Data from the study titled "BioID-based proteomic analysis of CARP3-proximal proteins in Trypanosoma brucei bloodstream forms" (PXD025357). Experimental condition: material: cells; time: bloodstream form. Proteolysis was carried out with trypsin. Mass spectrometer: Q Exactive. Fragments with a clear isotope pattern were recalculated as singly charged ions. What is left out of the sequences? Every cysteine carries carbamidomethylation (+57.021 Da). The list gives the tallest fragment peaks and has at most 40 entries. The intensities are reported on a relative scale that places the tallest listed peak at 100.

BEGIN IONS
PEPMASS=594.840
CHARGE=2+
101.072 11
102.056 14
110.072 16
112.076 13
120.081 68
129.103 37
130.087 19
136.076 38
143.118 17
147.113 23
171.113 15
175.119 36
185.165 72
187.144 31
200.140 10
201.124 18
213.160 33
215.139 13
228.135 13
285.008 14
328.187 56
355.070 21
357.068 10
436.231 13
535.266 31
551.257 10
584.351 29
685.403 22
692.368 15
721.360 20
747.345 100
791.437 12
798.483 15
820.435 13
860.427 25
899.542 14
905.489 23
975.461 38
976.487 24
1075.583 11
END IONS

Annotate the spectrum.
120.081 [F immonium], 129.103 [y1-H2O+], 130.087 [y1-NH3+], 143.118 [a2+], 147.113 [y1+], 171.113 [b2+], 692.368 [y6+], 791.437 [y7+], 905.489 [y8+], 1075.583 [y10+]

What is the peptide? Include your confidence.
IGINVNNAFVK 99%

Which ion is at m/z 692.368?
The peak at m/z 692.368 belongs to y6+, i.e. the last 6 residues (NNAFVK), charge 1+.